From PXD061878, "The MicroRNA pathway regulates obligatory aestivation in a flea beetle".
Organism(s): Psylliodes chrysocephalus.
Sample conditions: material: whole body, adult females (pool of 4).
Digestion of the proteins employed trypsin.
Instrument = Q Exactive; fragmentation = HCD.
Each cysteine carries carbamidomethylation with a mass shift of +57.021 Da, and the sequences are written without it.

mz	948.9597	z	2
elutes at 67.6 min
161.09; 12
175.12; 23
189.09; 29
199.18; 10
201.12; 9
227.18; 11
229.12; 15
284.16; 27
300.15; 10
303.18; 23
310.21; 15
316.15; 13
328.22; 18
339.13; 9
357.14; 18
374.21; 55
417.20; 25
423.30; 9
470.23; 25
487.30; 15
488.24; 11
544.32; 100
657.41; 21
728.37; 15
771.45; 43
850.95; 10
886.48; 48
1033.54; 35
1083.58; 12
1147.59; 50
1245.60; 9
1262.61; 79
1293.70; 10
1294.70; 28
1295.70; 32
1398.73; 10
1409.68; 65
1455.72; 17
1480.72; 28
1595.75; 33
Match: TSIDAFDNFDNIGLAQR
Confidence: very strong, 99%
PTMs: none
Chemical formula: C82H125N23O29
Explained intensity: 78%
Cleavages seen: 15 of 16
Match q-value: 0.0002
Protein's organism: Psylliodes chrysocephalus
Measured neutral mass: 1895.905 Da
Residues whose order the peaks leave open: T1-S2
What each peak is:
a2 161.09
y1 175.12
b2 189.09
SI internal 201.12
ID internal 229.12
b3-H2O 284.16
IDA internal 300.15
y2 303.18
SID internal 316.15
y3 374.21
b4 417.20
b5-H2O 470.23
y4 487.30
b5 488.24
y5 544.32
y6 657.41
y7 771.45
y8 886.48
y9 1033.54
y10 1147.59
y11-NH3 1245.60
y11 1262.61
y12 1409.68
y13 1480.72
y14 1595.75